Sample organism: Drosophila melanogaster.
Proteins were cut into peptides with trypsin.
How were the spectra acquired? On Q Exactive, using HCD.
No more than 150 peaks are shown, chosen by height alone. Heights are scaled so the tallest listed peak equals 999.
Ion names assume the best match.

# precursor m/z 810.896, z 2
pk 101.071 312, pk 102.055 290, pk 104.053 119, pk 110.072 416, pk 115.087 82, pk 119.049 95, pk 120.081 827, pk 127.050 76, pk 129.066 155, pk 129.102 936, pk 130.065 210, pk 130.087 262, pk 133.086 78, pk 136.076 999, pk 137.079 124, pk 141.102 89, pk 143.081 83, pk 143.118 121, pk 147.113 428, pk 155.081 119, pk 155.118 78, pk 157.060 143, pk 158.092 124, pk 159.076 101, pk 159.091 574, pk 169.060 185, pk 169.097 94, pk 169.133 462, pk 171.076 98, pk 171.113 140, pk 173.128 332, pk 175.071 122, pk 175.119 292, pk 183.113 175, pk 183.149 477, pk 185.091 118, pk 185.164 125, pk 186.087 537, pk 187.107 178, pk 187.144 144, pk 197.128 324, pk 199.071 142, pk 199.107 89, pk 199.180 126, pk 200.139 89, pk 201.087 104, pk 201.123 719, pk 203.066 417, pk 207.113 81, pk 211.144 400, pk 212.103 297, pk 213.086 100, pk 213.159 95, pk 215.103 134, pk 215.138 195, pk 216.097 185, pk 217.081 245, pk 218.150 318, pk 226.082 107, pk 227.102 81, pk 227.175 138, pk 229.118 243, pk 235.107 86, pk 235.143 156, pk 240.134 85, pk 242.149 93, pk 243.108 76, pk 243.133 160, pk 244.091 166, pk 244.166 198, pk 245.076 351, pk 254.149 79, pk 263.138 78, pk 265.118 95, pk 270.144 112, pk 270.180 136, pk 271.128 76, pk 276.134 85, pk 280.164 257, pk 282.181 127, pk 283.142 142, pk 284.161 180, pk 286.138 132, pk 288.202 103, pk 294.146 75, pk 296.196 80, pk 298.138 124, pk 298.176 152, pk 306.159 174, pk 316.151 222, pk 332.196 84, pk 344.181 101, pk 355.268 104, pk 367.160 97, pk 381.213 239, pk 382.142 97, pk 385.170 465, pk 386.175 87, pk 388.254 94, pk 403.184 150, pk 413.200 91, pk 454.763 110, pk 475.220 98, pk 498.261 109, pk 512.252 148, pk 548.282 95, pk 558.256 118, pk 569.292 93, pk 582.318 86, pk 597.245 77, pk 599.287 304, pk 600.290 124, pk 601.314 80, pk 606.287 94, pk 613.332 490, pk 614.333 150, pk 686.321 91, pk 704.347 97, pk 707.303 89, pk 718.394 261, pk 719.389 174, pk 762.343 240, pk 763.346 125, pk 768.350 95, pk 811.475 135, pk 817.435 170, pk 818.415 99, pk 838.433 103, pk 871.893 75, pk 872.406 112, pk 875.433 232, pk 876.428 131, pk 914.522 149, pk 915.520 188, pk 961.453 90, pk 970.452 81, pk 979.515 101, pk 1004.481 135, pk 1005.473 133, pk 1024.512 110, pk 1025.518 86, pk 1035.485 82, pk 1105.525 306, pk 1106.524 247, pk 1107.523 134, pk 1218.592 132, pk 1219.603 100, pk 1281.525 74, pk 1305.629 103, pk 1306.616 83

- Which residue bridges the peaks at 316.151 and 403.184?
  Observed difference: 87.033. Matching residue: serine (S). Residue mass: 87.032.

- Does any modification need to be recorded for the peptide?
  Nope.

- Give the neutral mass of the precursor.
  It is 1619.777 Da, since (m/z − 1.00728) × 2 gives that value.

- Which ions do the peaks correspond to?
  y1+	147.113
y2+	218.150
y3+	381.213
y4+	512.252
y5+	599.287
y6+	762.343
y7+	875.433
y8+	1004.481
y9+	1105.525
y10+	1218.592
y11+	1305.629
b2+	203.066
b3+	316.151
b4+	403.184
y1-H2O+	129.102
y1-NH3+	130.087
y2-H2O+	200.139
y2-NH3+	201.123
b3-H2O+	298.138
b4-H2O+	385.170
b5-H2O+	498.261
a2+	175.071
int(LTE)	344.181
int(YSM)	382.142
imm. E	102.055
imm. M	104.053
imm. Y	136.076
imm. Y isotope	137.079
b4-H2O+ isotope	386.175
y5+ isotope	600.290
y6+ isotope	763.346
y9+ isotope	1106.524
y9+ 2nd isotope	1107.523
y10+ isotope	1219.603

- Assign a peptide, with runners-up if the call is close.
  SDLSLTELYSMYAK, probability 99%